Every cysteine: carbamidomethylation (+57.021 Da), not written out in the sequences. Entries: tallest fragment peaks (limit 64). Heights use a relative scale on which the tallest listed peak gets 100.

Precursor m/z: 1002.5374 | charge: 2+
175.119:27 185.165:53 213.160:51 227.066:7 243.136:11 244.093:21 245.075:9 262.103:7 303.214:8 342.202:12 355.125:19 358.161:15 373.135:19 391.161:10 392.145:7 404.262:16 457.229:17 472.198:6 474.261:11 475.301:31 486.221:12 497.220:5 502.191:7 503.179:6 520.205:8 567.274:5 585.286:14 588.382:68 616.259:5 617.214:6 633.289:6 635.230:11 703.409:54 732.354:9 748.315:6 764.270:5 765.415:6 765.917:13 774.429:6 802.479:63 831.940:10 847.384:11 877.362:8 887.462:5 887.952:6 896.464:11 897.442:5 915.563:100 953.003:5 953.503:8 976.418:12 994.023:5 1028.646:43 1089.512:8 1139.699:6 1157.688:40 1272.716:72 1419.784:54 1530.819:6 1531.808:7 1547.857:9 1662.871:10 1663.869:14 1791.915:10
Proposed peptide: VLEDQFDEIIVDIATKR (0.99)
Mass error: +1.4 ppm | Observed mass: 2003.060 Da | Stretches of unproven order: none
Fragment annotation:
175.119	y1
185.165	a2
213.160	b2
227.066	internal-ED-H2O
243.136	internal-LE
244.093	internal-DQ
245.075	internal-ED
303.214	y2
342.202	b3
355.125	internal-EDQ-H2O
358.161	internal-LED
373.135	internal-EDQ
391.161	internal-DQF
392.145	internal-FDE
404.262	y3
457.229	b4
475.301	y4
486.221	internal-LEDQ
520.205	internal-EDQF
567.274	b5-H2O
585.286	b5
588.382	y5
703.409	y6
732.354	b6
765.415	y13-H2O(2+)
765.917	y13-NH3(2+)
774.429	y13(2+)
802.479	y7
831.940	y14(2+)
847.384	b7
887.462	y15-H2O(2+)
887.952	y15-NH3(2+)
896.464	y15(2+)
915.563	y8
953.003	y16(2+)
953.503	y16(2+) iso1
976.418	b8
994.023	parent-NH3(2+)
1028.646	y9
1089.512	b9
1157.688	y10
1272.716	y11
1419.784	y12
1530.819	y13-NH3
1662.871	y14
1663.869	y14 iso1
1791.915	y15

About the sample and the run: Conditions of this sample: run type: standard. Spectra were acquired by HCD fragmentation. Source: synthetic peptides.